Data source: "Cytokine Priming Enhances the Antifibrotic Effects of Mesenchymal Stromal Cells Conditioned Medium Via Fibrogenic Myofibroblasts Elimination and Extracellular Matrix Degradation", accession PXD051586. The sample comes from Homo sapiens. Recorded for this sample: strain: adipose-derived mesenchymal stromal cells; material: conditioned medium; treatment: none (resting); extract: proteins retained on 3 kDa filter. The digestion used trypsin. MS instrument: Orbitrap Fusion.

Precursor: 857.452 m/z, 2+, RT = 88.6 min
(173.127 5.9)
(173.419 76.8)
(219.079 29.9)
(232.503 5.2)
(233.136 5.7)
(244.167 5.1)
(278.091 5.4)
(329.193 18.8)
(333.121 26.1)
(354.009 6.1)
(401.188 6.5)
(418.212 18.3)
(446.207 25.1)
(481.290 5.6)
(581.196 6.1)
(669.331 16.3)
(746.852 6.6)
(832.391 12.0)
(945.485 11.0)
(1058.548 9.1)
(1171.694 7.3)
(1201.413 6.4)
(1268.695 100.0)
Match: M[Oxidation]ANIPLLLYPQDGPR
Estimated confidence: 99%
Modifications: oxidation on M1
Calculated mass: 1712.8920 Da
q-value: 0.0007
Protein's organism: Homo sapiens
Precursor neutral mass: 1712.889 Da
Termini: one end was not made by the enzyme
Order not shown by the fragments: M1-A2, P5-L6, P10-D12, G13-R15
Explained peaks: 219.08 (b2), 329.19 (y3), 333.12 (b3), 418.21 (a4), 446.21 (b4), 669.33 (y6), 832.39 (y7), 945.49 (y8), 1058.55 (y9), 1268.70 (y11)